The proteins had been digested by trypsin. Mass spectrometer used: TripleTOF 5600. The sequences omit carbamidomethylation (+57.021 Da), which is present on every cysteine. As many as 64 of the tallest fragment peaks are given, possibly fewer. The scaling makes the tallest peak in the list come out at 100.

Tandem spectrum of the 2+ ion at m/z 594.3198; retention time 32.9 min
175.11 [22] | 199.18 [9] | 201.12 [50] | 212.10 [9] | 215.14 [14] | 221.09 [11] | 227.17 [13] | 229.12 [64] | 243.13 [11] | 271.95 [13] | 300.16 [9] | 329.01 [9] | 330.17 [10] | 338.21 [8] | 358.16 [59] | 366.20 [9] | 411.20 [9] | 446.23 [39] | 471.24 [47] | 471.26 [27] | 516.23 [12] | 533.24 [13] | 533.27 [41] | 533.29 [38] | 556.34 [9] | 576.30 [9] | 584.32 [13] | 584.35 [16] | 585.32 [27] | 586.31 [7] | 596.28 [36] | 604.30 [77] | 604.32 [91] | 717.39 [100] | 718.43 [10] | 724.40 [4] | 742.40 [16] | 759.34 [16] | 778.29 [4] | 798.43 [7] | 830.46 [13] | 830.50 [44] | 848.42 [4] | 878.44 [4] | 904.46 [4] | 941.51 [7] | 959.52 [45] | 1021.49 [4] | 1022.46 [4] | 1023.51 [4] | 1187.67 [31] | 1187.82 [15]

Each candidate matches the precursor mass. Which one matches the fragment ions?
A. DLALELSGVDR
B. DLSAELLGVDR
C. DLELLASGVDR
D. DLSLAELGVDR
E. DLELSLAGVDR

Answer: C

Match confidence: almost certain
Annotation:
201.12,a2
215.14,int. LE-CO
229.12,b2
243.13,int. LE
330.17,a3
358.16,b3
446.23,y4
471.24,b4
471.26,y9-H2O(2+)
516.23,y5-NH3
533.27,y5
584.32,b5
585.32,prec-H2O(2+)
604.30,y6
717.39,y7
724.40,b7-H2O
742.40,b7
830.46,y8
941.51,y9-H2O
959.52,y9